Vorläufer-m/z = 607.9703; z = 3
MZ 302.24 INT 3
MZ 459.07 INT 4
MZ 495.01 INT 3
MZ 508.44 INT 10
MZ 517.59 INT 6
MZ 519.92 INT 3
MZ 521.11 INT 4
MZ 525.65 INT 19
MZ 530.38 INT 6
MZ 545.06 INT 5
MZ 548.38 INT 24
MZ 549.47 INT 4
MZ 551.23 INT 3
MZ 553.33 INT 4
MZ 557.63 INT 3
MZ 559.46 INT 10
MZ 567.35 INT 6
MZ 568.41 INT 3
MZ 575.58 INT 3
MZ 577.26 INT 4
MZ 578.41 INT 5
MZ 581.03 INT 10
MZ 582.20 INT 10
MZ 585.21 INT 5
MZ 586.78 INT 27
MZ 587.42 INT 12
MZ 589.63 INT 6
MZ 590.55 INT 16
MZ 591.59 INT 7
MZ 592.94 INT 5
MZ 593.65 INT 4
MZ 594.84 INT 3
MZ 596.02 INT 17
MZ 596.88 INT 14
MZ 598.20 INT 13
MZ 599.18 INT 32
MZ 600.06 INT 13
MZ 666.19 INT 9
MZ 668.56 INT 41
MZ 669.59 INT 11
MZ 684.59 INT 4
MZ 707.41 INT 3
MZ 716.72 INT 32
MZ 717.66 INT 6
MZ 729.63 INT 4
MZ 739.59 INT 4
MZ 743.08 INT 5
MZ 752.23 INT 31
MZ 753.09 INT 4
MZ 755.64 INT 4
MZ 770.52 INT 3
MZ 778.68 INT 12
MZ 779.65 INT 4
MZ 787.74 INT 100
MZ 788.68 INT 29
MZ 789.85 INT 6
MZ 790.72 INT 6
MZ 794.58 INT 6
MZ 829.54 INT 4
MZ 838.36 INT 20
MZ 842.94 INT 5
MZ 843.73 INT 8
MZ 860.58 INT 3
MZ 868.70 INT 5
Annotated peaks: {"y12 2+": 666.19, "y13 2+": 716.72, "y14 2+": 752.23, "y15 2+": 787.74, "y15 3+": 525.65, "b6-H2O": 587.42, "b16 2+ or y16 2+": 838.36}
Suggested sequence: FTAATLEHGM[Oxidation]HPPTAPK
Chance of being right: 90%
Mass error: +0.6 ppm; Backbone bonds with an ion: 4 of 16; Neutral mass: 1820.889 Da; Residues the ladder does not order: F1-T2, L6-K17

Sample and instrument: The sample is from Selaginella moellendorffii. Conditions of this sample: run type: fraction series; material: green tissue; extract: native protein extract, size exclusion chromatography; fraction: SEC fraction 04. Enzyme used for proteolysis: trypsin. Measured on Orbitrap Fusion Lumos. Fragment tolerance: 0.5 m/z.